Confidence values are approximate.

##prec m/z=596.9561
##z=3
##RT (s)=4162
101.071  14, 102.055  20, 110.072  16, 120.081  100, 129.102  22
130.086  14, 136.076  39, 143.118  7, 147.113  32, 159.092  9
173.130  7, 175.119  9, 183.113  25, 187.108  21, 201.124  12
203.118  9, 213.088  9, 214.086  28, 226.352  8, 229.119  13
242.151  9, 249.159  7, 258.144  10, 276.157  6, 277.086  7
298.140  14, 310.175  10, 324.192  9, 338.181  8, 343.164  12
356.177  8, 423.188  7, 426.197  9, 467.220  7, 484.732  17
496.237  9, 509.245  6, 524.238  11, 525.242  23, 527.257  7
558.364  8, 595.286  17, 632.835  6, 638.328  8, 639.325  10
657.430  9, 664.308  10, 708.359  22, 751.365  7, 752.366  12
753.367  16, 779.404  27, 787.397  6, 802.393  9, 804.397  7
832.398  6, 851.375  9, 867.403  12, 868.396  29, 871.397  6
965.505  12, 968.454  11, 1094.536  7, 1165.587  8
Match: FM(+15.99)ETVAEK(+58.01)ALQEYR, probability 75%
Measured neutral mass: 1787.846 Da
What each peak is:
  101.071 immonium Q
  102.055 immonium E
  120.081 immonium F
  136.076 immonium Y
  175.119 y1
  298.140 y4^2+
  338.181 y2
  467.220 y3
  595.286 y4
  632.835 y10^2+
  708.359 y5
  779.404 y6
  965.505 y7
  1094.536 y8
  1165.587 y9

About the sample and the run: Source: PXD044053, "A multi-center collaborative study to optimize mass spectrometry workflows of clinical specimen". Taxon: Homo sapiens. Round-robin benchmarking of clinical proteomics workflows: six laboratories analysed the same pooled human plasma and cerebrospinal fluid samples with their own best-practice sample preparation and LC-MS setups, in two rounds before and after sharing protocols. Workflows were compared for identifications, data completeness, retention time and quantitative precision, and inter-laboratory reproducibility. Protease for the digest: trypsin. The peptide ions were fragmented by HCD.